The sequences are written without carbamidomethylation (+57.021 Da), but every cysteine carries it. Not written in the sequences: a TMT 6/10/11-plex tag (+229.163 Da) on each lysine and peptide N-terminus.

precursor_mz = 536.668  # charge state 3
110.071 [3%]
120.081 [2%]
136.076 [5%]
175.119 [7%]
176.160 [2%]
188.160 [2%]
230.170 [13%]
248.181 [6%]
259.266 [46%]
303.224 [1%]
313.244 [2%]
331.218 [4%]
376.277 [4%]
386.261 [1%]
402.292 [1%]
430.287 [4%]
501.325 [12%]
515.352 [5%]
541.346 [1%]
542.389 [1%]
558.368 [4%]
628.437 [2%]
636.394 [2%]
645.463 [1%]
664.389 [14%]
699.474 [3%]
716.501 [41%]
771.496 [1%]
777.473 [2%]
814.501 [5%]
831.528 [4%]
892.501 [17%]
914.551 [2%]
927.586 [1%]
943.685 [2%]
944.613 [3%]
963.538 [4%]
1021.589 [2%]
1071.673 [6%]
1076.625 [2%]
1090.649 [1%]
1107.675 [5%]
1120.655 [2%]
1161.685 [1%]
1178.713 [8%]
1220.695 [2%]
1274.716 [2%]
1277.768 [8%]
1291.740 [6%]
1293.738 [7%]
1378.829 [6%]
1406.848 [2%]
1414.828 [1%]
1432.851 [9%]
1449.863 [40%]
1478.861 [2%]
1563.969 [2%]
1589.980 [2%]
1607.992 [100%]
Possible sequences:
1) TVAYIDAIKR: 99%
Molecular formula: C68[13C]8H128N16[15N]2O19
Explained intensity: 60%
Cleavages seen: 9 of 9
Precursor neutral mass: 1606.982 Da
Order not fixed by the main ion series: none
Ions assigned:
mz,ion
175.119,y1 +R
645.463,y3 +IK
716.501,y4 +A
831.528,y5 +D
944.613,y6 +I
1107.675,y7 +Y
1178.713,y8 +A
331.218,b1 +T
430.287,b2 +V
501.325,b3 +A
664.389,b4 +Y
777.473,b5 +I
892.501,b6 +D
963.538,b7 +A
1076.625,b8 +I
515.352,y2-NH3
628.437,y3-NH3
699.474,y4-NH3
814.501,y5-NH3
927.586,y6-NH3
1090.649,y7-NH3
1161.685,y8-NH3
303.224,a1
402.292,a2
636.394,a4
1607.992,prec
542.389,internal AIK
136.076,imm. Y
230.170,whole tag

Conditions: Organism of origin: Bacillus subtilis PY79. Recorded for this sample: strain: PY79; material: mature spores; extract: high pH reversed-phase peptide fraction; fraction: 6. Enzyme: trypsin. What were the spectra measured on? Orbitrap Fusion.